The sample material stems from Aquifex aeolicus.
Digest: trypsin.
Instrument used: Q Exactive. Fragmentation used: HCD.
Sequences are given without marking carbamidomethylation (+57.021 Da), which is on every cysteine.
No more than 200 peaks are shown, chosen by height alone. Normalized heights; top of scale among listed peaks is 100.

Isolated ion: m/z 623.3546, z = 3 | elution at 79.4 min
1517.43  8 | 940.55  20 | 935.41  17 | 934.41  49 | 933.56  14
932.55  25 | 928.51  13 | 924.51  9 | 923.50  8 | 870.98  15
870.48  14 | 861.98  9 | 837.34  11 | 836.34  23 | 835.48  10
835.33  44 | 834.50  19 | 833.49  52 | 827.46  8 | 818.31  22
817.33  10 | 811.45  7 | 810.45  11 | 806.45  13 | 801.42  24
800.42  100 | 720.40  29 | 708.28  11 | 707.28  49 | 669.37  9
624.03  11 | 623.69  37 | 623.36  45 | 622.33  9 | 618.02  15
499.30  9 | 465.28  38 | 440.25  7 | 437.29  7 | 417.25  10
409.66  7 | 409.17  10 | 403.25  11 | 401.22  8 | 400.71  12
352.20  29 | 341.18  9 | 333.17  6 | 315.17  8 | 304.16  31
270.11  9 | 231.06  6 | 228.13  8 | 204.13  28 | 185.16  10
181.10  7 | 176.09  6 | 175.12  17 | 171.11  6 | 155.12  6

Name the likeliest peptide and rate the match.
KQELLNTLKPGDVVEGK - 99%

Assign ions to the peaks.
y(2) = 204.13; y(3) = 333.17; y(8) = 800.42; y(8)^2+ = 400.71; y(9) = 928.51; y(15)^2+ = 806.45; y(16)^2+ = 870.48; b(4) = 499.30; b(7) = 827.46; b(8) = 940.55; b(12)^2+ = 669.37; y(3)-H2O = 315.17; internal PGD = 270.11; y(8)^2+ 13C = 401.22; y(8) 13C = 801.42; y(16)^2+ 13C = 870.98
Apparently also in the isolation window: ITHIPTGIVVQCQDER (3+, m/z 622.66): y(1) = 175.12; y(2) = 304.16; b(3) = 352.20; b(4) = 465.28; y(5) = 707.28; b(7) = 720.40; b(8) = 833.49; y(6) = 835.33; b(9) = 932.55; y(7) = 934.41